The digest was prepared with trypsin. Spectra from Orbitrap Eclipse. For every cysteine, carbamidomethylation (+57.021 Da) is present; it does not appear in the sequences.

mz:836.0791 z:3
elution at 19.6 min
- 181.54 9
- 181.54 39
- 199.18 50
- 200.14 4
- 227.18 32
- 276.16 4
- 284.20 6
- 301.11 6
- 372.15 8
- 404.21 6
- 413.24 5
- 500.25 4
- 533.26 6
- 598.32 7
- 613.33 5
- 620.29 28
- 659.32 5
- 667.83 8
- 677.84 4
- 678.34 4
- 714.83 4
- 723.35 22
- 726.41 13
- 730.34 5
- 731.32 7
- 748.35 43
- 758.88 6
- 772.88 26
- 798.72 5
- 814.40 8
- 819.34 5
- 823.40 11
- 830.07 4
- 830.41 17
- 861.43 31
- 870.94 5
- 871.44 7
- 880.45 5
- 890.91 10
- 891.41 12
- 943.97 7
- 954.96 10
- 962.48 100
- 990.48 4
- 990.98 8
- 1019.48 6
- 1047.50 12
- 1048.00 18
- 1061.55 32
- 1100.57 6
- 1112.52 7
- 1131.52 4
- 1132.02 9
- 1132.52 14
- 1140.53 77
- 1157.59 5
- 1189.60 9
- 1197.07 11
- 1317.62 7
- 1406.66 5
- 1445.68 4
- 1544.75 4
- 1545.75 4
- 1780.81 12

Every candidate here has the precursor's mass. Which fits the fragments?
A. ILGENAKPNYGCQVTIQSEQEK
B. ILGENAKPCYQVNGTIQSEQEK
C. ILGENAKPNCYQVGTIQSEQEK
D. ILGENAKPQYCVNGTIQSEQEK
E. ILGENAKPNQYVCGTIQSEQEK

It is A, ILGENAKPNYGCQVTIQSEQEK. In terms of matched b and y ions, the counts are 32 for A, 24 for B, 24 for C, 24 for D and 24 for E.

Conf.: 99%
Peak assignments:
199.18,a2
200.14,internal AK
227.18,b2
276.16,y2
284.20,b3
301.11,internal GEN
372.15,internal GENA
404.21,y3
413.24,b4
533.26,y4
598.32,b6
620.29,y5
659.32,b12++
714.83,b13-NH3++
723.35,b13++
726.41,b7
730.34,y6-H2O
731.32,y6-NH3
748.35,y6
772.88,b14++
814.40,b15-H2O++
823.40,b15++
830.07,precursor-H2O+++
830.41,precursor-NH3+++
861.43,y7
870.94,b16-H2O++
871.44,b16-H2O++ isotope
890.91,y15++
891.41,y15++ isotope
943.97,b17++
954.96,y16++
962.48,y8
990.48,y17++
990.98,y17++ isotope
1047.50,y18++
1048.00,y18++ isotope
1061.55,y9
1100.57,b10
1131.52,y20-H2O++
1132.02,y20-NH3++
1132.52,y20-NH3++ isotope
1140.53,y20++
1157.59,b11
1189.60,y10
1197.07,y21++
1317.62,b12
1406.66,y12
1445.68,b13
1544.75,b14
1545.75,b14 isotope
1780.81,y15